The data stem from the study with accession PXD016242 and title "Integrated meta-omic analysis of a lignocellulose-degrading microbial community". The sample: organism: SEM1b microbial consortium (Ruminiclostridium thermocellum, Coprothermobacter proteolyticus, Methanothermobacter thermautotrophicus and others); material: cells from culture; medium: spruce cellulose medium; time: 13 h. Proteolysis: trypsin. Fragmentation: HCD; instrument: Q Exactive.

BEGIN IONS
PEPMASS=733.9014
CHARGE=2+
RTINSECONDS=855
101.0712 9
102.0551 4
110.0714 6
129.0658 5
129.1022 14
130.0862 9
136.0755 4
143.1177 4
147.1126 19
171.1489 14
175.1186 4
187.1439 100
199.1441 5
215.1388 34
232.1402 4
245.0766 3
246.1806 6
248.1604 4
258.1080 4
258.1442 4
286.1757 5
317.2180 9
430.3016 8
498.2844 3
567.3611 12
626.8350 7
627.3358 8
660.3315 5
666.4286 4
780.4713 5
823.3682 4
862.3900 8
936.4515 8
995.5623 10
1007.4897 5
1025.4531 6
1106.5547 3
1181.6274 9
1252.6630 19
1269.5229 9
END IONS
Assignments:
147.1126: y1
246.1806: y2
317.2180: y3
430.3016: y4
567.3611: y5
666.4286: y6
780.4713: y7
995.5623: y9
498.2844: y9++
1181.6274: y11
1252.6630: y12
626.8350: y12++
215.1388: b2
286.1757: b3
129.1022: y1-H2O
130.0862: y1-NH3
187.1439: a2
129.0658: internal AG
258.1080: internal AGE
101.0712: immonium Q
102.0551: immonium E
110.0714: immonium H
627.3358: y12++ isotope
Sequence: TIAGESQNVHLAVK (99%)
PTMs: none
Formula: C63H107N19O21
Error: -0.4 ppm
Explained intensity: 77%
Species: Acetivibrio thermocellus
Observed mass: 1465.788 Da
Stretches of unproven order: T1-I2, G4-E5, S6-Q7